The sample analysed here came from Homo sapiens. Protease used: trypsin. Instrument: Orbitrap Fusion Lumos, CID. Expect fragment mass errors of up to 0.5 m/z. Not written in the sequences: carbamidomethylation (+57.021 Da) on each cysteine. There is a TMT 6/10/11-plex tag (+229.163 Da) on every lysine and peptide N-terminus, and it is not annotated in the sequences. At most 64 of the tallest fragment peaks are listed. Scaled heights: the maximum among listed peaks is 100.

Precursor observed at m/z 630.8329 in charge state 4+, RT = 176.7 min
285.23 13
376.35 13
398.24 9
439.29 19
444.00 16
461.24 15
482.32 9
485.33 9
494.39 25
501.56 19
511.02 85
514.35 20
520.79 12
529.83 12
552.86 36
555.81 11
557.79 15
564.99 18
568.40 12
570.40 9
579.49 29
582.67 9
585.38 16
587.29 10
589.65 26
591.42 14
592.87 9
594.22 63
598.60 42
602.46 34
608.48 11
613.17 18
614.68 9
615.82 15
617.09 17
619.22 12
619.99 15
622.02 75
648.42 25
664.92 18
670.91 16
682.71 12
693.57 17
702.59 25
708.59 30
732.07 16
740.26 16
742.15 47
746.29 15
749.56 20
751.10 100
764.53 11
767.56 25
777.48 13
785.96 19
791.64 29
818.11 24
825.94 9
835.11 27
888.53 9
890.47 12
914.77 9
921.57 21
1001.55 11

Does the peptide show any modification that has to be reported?
No, none to report.

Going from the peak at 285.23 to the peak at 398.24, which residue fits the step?
The spacing of 113.01 matches leucine or isoleucine (L/I), whose residue mass is 113.08.

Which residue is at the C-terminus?
Glutamate, i.e. E.

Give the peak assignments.
y2 +HE 285.23
y3 +L 398.24
y5 +HL 648.42
y7 +SW 921.57
y11++ 682.71
y12++ +V 732.07
y13++ +A 767.56
y14++ +T 818.11
b3 +TIF 591.42
b5 +TG 749.56
b6++ +H 444.00
b8++ +TA 529.83
b9++ +V 579.49
b11++ +VE 693.57
b12++ +D 751.10
b17+++ 708.59
b12-H2O++ 742.15
y8++ or y4 511.02

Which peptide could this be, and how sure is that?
{"TIFTGHTAVVEDVSWHLLHE": "99%"}

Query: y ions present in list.
y2, y3, y5, y7, y11, y12, y13 and y14.